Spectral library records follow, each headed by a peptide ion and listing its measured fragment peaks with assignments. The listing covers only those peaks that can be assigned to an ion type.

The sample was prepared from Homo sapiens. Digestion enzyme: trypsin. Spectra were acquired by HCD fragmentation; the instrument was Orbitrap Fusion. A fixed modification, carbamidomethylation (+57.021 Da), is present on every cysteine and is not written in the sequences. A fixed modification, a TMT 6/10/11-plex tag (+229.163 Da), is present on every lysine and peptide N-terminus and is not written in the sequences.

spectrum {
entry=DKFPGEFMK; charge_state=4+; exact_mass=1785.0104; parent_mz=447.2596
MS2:
120.08 (rel. 100)[imm. F] 230.17 (rel. 34)[whole tag] 345.20 (rel. 5)[b1] 351.73 (rel. 16)[b2++] 361.21 (rel. 7)[y8++++] 376.27 (rel. 100)[y1]
425.26 (rel. 34)[b3++] 502.30 (rel. 26)[b5++] 507.32 (rel. 26)[y2] 566.82 (rel. 31)[b6++]
}
Probability correct: 0.99

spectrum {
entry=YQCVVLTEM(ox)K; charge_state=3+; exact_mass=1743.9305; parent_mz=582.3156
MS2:
133.04 (rel. 27)[imm. C(cam)] 136.08 (rel. 15)[imm. Y] 230.17 (rel. 100)[whole tag] 376.27 (rel. 68)[y1] 393.23 (rel. 18)[b1] 459.31 (rel. 36)[y2-CH4SO]
521.29 (rel. 45)[b2] 523.31 (rel. 24)[y2] 588.35 (rel. 31)[y3-CH4SO] 652.36 (rel. 18)[y3] 653.33 (rel. 23)[a3] 681.32 (rel. 82)[b3]
752.39 (rel. 23)[a4] 780.39 (rel. 68)[b4] 802.49 (rel. 17)[y5-CH4SO] 879.46 (rel. 38)[b5]
}
Probability correct: 0.99

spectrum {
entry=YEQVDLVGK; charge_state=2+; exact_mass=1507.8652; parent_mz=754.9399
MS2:
136.08 (rel. 7)[imm. Y] 157.10 (rel. 4)[internal VG] 230.17 (rel. 100)[whole tag] 240.10 (rel. 3)[internal EQ-H2O] 258.11 (rel. 2)[internal EQ] 365.24 (rel. 12)[a1]
376.28 (rel. 21)[y1] 393.23 (rel. 20)[b1] 433.30 (rel. 40)[y2] 494.28 (rel. 10)[a2] 522.28 (rel. 25)[b2] 532.37 (rel. 17)[y3]
622.34 (rel. 7)[a3] 645.45 (rel. 25)[y4] 650.33 (rel. 32)[b3] 721.41 (rel. 6)[a4] 745.93 (rel. 3)[parent-H2O++] 746.42 (rel. 5)[parent-NH3++]
749.40 (rel. 10)[b4] 760.48 (rel. 18)[y5] 859.54 (rel. 10)[y6] 864.43 (rel. 62)[b5] 949.52 (rel. 4)[a6] 977.51 (rel. 26)[b6]
987.61 (rel. 8)[y7] 1048.58 (rel. 3)[a7] 1076.58 (rel. 18)[b7] 1116.65 (rel. 10)[y8] 1133.61 (rel. 5)[b8]
}
Probability correct: 0.99